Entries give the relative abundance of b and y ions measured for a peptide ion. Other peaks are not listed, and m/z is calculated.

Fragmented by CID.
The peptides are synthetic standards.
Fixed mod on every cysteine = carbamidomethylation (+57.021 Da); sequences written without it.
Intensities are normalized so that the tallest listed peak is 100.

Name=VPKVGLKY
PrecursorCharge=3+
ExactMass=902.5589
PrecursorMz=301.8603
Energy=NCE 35
No.	M/Z	Relative	Ion
1	182.081	2	y1
2	290.179	1	y5²⁺
3	325.223	1	b3
4	354.226	9	y6²⁺
5	402.753	100	y7²⁺
6	480.282	2	y4
7	579.350	2	y5
$$$$

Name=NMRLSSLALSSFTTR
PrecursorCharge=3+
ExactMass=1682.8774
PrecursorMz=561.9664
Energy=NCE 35
No.	M/Z	Relative	Ion
1	276.167	10	y2
2	349.677	4	y6²⁺
3	377.214	24	y3
4	401.716	4	b7²⁺
5	406.219	10	y7²⁺
6	437.234	33	b8²⁺
7	441.738	4	y8²⁺
8	493.776	100	b9²⁺
9	498.280	6	y9²⁺
10	515.276	10	b4
11	524.283	47	y4
12	537.292	65	b10²⁺
13	541.796	6	y10²⁺
14	580.808	16	b11²⁺
15	602.308	4	b5
16	611.315	39	y5
17	654.342	14	b12²⁺
18	689.340	2	b6
19	698.347	63	y6
20	704.866	12	b13²⁺
21	719.904	2	y13²⁺
22	755.390	6	b14²⁺
23	785.424	2	y14²⁺
24	802.424	6	b7
25	811.431	18	y7
26	873.461	24	b8
27	882.468	4	y8
28	986.545	4	b9
$$$$

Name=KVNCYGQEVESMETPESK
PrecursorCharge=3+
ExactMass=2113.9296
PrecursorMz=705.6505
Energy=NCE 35
No.	M/Z	Relative	Ion
1	228.171	2	b2
2	234.145	5	y2
3	342.214	2	b3
4	345.669	2	y6²⁺
5	361.668	2	b6²⁺
6	363.187	2	y3
7	411.189	3	y7²⁺
8	425.697	4	b7²⁺
9	454.705	5	y8²⁺
10	460.240	62	y4
11	490.219	16	b8²⁺
12	502.244	10	b4
13	519.226	4	y9²⁺
14	539.753	36	b9²⁺
15	561.288	49	y5
16	568.761	7	y10²⁺
17	604.274	35	b10²⁺
18	633.282	7	y11²⁺
19	647.790	23	b11²⁺
20	665.308	8	b5
21	690.330	68	y6
22	697.311	38	y12²⁺
23	713.310	7	b12²⁺
24	722.329	5	b6
25	725.822	2	y13²⁺
26	777.832	58	b13²⁺
27	807.354	6	y14²⁺
28	821.371	19	y7
29	828.356	100	b14²⁺
30	850.388	7	b7
31	876.882	2	b15²⁺
32	887.369	2	y15²⁺
33	908.403	35	y8
34	941.403	16	b16²⁺
35	944.390	2	y16²⁺
36	979.430	19	b8
37	984.919	20	b17²⁺
38	1037.446	25	y9
39	1078.499	11	b9
40	1136.514	4	y10
41	1207.541	6	b10
42	1265.557	3	y11
43	1294.573	1	b11
$$$$

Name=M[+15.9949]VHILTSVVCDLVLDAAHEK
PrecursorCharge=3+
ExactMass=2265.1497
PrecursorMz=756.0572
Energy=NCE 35
No.	M/Z	Relative	Ion
1	249.131	3	b4²⁺
2	276.155	22	y2
3	356.197	5	b6²⁺
4	384.170	8	b3
5	392.203	5	y7²⁺
6	399.713	3	b7²⁺
7	413.214	14	y3
8	441.738	5	y8²⁺
9	449.247	8	b8²⁺
10	484.251	16	y4
11	497.254	16	b4
12	498.280	22	y9²⁺
13	555.289	41	y5
14	578.796	14	b10²⁺
15	610.338	16	b5
16	635.808	30	y11²⁺
17	636.310	70	b11²⁺
18	670.315	97	y6
19	685.343	65	y12²⁺
20	692.852	59	b12²⁺
21	711.386	27	b6
22	734.877	84	y13²⁺
23	742.386	32	b13²⁺
24	778.393	14	y14²⁺
25	783.400	100	y7
26	798.418	22	b7
27	798.928	11	b14²⁺
28	828.917	11	y15²⁺
29	856.442	22	b15²⁺
30	882.468	76	y8
31	885.459	43	y16²⁺
32	891.960	11	b16²⁺
33	897.486	30	b8
34	927.479	16	b17²⁺
35	942.001	32	y17²⁺
36	995.552	32	y9
37	996.555	86	b9
38	1010.530	32	y18²⁺
39	1060.064	8	y19²⁺
40	1060.529	30	b19²⁺
41	1110.579	22	y10
42	1156.585	5	b10
43	1270.610	16	y11
44	1271.612	27	b11
45	1369.678	8	y12
46	1384.696	8	b12
$$$$

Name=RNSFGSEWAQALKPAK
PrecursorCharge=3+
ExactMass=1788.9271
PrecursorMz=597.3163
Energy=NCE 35
No.	M/Z	Relative	Ion
1	218.150	3	y2
2	271.151	3	b2
3	314.213	3	y6²⁺
4	315.203	39	y3
5	358.183	2	b3
6	378.242	8	y7²⁺
7	389.678	2	b7²⁺
8	413.761	15	y8²⁺
9	443.298	24	y4
10	482.717	19	b8²⁺
11	505.252	7	b4
12	506.801	33	y9²⁺
13	518.236	26	b9²⁺
14	556.382	41	y5
15	562.273	15	b5
16	571.322	5	y10²⁺
17	582.265	22	b10²⁺
18	614.838	3	y11²⁺
19	617.784	34	b11²⁺
20	627.419	55	y6
21	643.349	3	y12²⁺
22	649.305	11	b6
23	674.326	5	b12²⁺
24	716.883	4	y13²⁺
25	738.373	28	b13²⁺
26	755.477	47	y7
27	760.399	5	y14²⁺
28	778.348	100	b7
29	786.900	4	b14²⁺
30	817.420	6	y15²⁺
31	822.418	20	b15²⁺
32	826.515	36	y8
33	964.427	31	b8
34	1012.594	7	y9
35	1035.464	22	b9
36	1163.523	6	b10
37	1234.560	7	b11
38	1347.644	15	b12
$$$$

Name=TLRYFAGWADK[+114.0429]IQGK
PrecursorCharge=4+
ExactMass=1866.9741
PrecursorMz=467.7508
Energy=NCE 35
No.	M/Z	Relative	Ion
1	147.113	2	y1
2	186.124	3	b3²⁺
3	204.134	14	y2
4	215.139	5	b2
5	267.655	2	b4²⁺
6	332.193	22	y3
7	341.190	19	b5²⁺
8	344.211	17	y5²⁺
9	353.858	14	y8³⁺
10	371.240	7	b3
11	372.865	12	y9³⁺
12	376.708	23	b6²⁺
13	396.544	24	y10³⁺
14	401.725	10	y6²⁺
15	405.219	5	b7²⁺
16	437.243	36	y7²⁺
17	445.277	21	y4
18	475.242	4	b11³⁺
19	498.259	17	b8²⁺
20	499.921	3	y12³⁺
21	512.937	3	b12³⁺
22	530.283	28	y8²⁺
23	533.777	6	b9²⁺
24	534.303	7	b4
25	551.955	100	y13³⁺
26	555.623	4	b13³⁺
27	558.793	63	y9²⁺
28	574.630	4	b14³⁺
29	589.649	30	y14³⁺
30	591.291	10	b10²⁺
31	594.312	76	y10²⁺
32	667.846	2	y11²⁺
33	681.372	10	b5
34	687.415	3	y5
35	712.359	6	b11²⁺
36	752.409	12	b6
37	768.902	5	b12²⁺
38	802.442	5	y6
39	809.430	7	b7
40	873.479	6	y7
41	995.510	2	b8
$$$$

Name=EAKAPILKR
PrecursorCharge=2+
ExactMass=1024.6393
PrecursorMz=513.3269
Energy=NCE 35
No.	M/Z	Relative	Ion
1	175.119	29	y1
2	201.087	6	b2
3	249.140	2	b5²⁺
4	303.214	22	y2
5	313.721	8	y5²⁺
6	329.182	8	b3
7	349.240	6	y6²⁺
8	400.219	55	b4
9	413.287	33	y7²⁺
10	416.298	6	y3
11	426.271	14	b8²⁺
12	448.806	59	y8²⁺
13	497.272	27	b5
14	626.435	100	y5
15	697.472	41	y6
16	825.567	2	y7
17	851.535	10	b8
$$$$

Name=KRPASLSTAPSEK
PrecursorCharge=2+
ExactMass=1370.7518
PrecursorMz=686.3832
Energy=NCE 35
No.	M/Z	Relative	Ion
1	276.155	5	y2
2	285.203	16	b2
3	327.208	1	b6²⁺
4	363.187	4	y3
5	416.724	4	y8²⁺
6	453.293	3	b4
7	456.767	3	b9²⁺
8	460.240	47	y4
9	495.759	1	y10²⁺
10	505.293	4	b10²⁺
11	531.277	7	y5
12	540.325	1	b5
13	544.285	4	y11²⁺
14	548.809	4	b11²⁺
15	613.330	25	b12²⁺
16	622.336	34	y12²⁺
17	632.325	11	y6
18	653.409	100	b6
19	719.357	3	y7
20	740.441	3	b7
21	832.441	4	y8
22	841.489	8	b8
23	912.526	53	b9
24	919.473	5	y9
25	990.510	3	y10
26	1087.563	36	y11
27	1096.611	4	b11
28	1225.654	12	b12
29	1243.664	5	y12
$$$$

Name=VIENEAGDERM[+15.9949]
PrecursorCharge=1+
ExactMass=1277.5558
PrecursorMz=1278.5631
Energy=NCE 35
No.	M/Z	Relative	Ion
1	451.197	100	y3
2	456.245	2	b4
3	566.224	3	y4
4	585.288	4	b5
5	623.245	3	y5
6	656.325	3	b6
7	694.282	31	y6
8	823.325	5	y7
9	828.373	3	b8
10	937.368	78	y8
11	957.416	5	b9
12	1066.411	4	y9
13	1113.517	91	b10
14	1179.495	11	y10
$$$$

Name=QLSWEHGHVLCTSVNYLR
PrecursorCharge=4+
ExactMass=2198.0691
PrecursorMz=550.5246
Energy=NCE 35
No.	M/Z	Relative	Ion
1	175.119	3	y1
2	283.158	9	y4²⁺
3	288.203	12	y2
4	332.692	15	y5²⁺
5	376.208	4	y6²⁺
6	396.537	3	b10³⁺
7	419.696	1	b7²⁺
8	426.732	4	y7²⁺
9	449.880	10	b11³⁺
10	451.266	22	y3
11	454.571	1	y11³⁺
12	483.563	10	b12³⁺
13	506.748	76	y8²⁺
14	512.573	21	b13³⁺
15	515.261	7	b4
16	519.265	37	y13³⁺
17	537.759	49	b9²⁺
18	563.290	1	y9²⁺
19	565.309	100	y4
20	583.611	9	b15³⁺
21	594.301	6	b10²⁺
22	637.965	9	b16³⁺
23	653.316	10	y16³⁺
24	664.378	38	y5
25	674.317	7	b11²⁺
26	675.660	3	b17³⁺
27	681.353	1	y11²⁺
28	709.864	1	y12²⁺
29	724.841	6	b12²⁺
30	751.410	31	y6
31	768.357	31	b13²⁺
32	817.891	4	b14²⁺
33	852.457	6	y7
34	874.912	4	b15²⁺
$$$$

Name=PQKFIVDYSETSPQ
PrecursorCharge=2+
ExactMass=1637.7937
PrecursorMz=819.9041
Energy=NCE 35
No.	M/Z	Relative	Ion
1	244.129	39	y2
2	331.161	14	y3
3	354.214	10	b3
4	432.209	6	y4
5	501.282	10	b4
6	561.251	4	y5
7	604.303	1	b10²⁺
8	614.366	23	b5
9	648.284	17	y6
10	698.343	4	b12²⁺
11	713.434	63	b6
12	746.870	10	b13²⁺
13	771.378	1	y13²⁺
14	811.347	8	y7
15	828.461	30	b7
16	926.374	18	y8
17	991.525	47	b8
18	1025.442	16	y9
19	1078.557	15	b9
20	1138.526	3	y10
21	1207.599	19	b10
22	1285.595	4	y11
23	1308.647	26	b11
24	1395.679	100	b12
25	1413.690	6	y12
$$$$

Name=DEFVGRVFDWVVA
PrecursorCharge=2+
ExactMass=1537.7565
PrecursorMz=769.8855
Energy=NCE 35
No.	M/Z	Relative	Ion
1	288.192	1	y3
2	474.271	2	y4
3	589.298	1	y5
4	626.293	18	b10²⁺
5	647.851	2	y11²⁺
6	675.828	88	b11²⁺
7	704.336	2	b6
8	725.362	100	b12²⁺
9	736.366	1	y6
10	803.405	3	b7
11	950.473	6	b8
12	1048.557	2	y9
13	1065.500	4	b9
14	1251.579	10	b10
15	1350.648	17	b11
$$$$

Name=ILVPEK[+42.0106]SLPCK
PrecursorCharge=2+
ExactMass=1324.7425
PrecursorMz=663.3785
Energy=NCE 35
No.	M/Z	Relative	Ion
1	227.175	16	b2
2	326.244	14	b3
3	404.196	27	y3
4	405.242	2	b7²⁺
5	500.760	86	y8²⁺
6	517.280	3	y4
7	550.294	35	y9²⁺
8	590.326	4	b10²⁺
9	604.312	3	y5
10	722.445	2	b6
11	774.418	2	y6
12	809.477	2	b7
13	922.561	23	b8
14	1000.513	100	y8
15	1099.582	14	y9
16	1179.644	2	b10
$$$$